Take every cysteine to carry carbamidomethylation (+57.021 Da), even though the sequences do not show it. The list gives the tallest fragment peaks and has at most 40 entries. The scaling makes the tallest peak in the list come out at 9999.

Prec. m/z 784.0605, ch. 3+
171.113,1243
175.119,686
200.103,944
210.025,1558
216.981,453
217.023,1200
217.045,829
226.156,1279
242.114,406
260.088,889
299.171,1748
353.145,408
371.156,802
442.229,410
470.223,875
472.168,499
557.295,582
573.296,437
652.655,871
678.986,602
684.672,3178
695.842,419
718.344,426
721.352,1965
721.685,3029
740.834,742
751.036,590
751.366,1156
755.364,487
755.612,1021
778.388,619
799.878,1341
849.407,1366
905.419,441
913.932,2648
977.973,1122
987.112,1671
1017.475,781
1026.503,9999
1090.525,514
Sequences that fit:
1. VAQPKEVYQQQQYGSGGRGNR (confidence 90%)
Monoisotopic mass: 2349.1574 Da | Precursor error: +1.0 ppm | Matched intensity: 57% | Taxon: Homo sapiens | Observed mass: 2349.160 Da
Ions assigned:
m/z 175.119: y1
m/z 718.344: y13^2
m/z 799.878: y14^2
m/z 849.407: y15^2
m/z 913.932: y16^2
m/z 977.973: y17^2
m/z 1026.503: y18^2
m/z 684.672: y18^3
m/z 1090.525: y19^2
m/z 751.036: y20^3
m/z 171.113: b2
m/z 299.171: b3
m/z 778.388: precursor-NH3^3
m/z 200.103: int AQ
m/z 226.156: int PK
m/z 751.366: y20^3 iso1

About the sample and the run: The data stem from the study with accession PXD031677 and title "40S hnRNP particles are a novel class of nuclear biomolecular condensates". The sample was taken from Homo sapiens. Digest: trypsin.